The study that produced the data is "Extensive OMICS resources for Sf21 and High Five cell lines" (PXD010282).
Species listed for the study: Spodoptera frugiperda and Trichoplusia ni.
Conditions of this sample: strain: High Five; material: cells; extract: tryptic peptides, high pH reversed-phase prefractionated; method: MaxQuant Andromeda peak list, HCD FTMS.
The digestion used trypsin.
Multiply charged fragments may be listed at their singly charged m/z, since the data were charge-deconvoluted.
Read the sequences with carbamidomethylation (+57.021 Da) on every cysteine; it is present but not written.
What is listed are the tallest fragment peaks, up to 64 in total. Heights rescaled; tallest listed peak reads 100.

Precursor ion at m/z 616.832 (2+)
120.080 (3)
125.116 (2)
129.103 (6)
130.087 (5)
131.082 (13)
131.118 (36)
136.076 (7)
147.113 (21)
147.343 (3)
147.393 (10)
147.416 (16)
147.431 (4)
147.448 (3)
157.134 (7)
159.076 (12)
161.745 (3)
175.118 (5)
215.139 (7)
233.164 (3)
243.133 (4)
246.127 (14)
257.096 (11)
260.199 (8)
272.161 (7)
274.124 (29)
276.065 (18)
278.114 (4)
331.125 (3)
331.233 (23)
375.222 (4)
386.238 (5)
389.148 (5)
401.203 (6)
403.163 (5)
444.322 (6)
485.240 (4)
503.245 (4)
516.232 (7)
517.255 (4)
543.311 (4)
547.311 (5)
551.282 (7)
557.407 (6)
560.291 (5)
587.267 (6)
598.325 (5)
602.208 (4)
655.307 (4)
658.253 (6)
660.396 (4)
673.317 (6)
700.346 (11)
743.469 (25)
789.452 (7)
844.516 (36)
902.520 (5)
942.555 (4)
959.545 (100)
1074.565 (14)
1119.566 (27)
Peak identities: 147.113: y1; 260.199: y2; 331.233: y3; 444.322: y4; 557.407: y5; 743.469: y7; 844.516: y8; 959.545: y9; 1119.566: y10; 560.291: y10^2+; 274.124: b2; 389.148: b3; 129.103: y1-18; 130.087: y1-17; 551.282: y10-18^2+; 658.253: b6-18; 246.127: a2; 131.082: int. TG-28; 159.076: int. TG; 215.139: int. EL-28; 243.133: int. EL; 276.065: int. CD; 401.203: int. TGEL
Putative IDs:
#1 LCDTGELIAIK	99%
Modifications: only the fixed ones; Theoretical neutral mass: 1231.6482 Da; Cleavages seen: 9 of 10; Precursor neutral mass: 1231.649 Da; Residues the ladder does not order: G5-E6